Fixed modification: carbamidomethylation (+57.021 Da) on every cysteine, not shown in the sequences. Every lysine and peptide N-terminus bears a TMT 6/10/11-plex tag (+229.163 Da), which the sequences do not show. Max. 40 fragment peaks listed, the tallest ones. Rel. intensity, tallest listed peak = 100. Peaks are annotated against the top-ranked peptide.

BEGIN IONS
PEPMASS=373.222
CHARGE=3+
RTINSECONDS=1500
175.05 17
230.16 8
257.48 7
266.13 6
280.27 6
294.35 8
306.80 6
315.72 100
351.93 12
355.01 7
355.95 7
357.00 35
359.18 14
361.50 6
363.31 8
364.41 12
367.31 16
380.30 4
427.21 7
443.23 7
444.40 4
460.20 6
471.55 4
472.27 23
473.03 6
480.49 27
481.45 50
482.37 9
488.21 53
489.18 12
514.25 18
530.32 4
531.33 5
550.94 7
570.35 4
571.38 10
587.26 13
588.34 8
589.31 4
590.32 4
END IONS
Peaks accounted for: y1 = 175.05; y4 = 531.33; y4^2 = 266.13; y5^2 = 315.72; y6^2 = 380.30; b1 = 359.18; b2 = 488.21; b3 = 587.26; b3^2 = 294.35; b6^2 = 472.27; y3-NH3 = 427.21; y4-NH3 = 514.25; a2 = 460.20; precursor-H2O^3 = 367.31; b2 iso1 = 489.18
Putative IDs:
1. EEVSLRR: 0.99
Theoretical neutral mass: 1116.6454 Da | Bonds covered: 4 of 6 | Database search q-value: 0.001 | From protein: Structural maintenance of chromosomes protein 3 (Smc3, Q9CW03) | Species: Mus musculus

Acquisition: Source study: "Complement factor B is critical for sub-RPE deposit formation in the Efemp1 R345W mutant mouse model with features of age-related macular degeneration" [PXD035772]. This one is from Mus musculus. Enzyme: trypsin. Measured on Orbitrap Fusion Lumos (CID). MS2 resolution: low (0.5 m/z tolerance).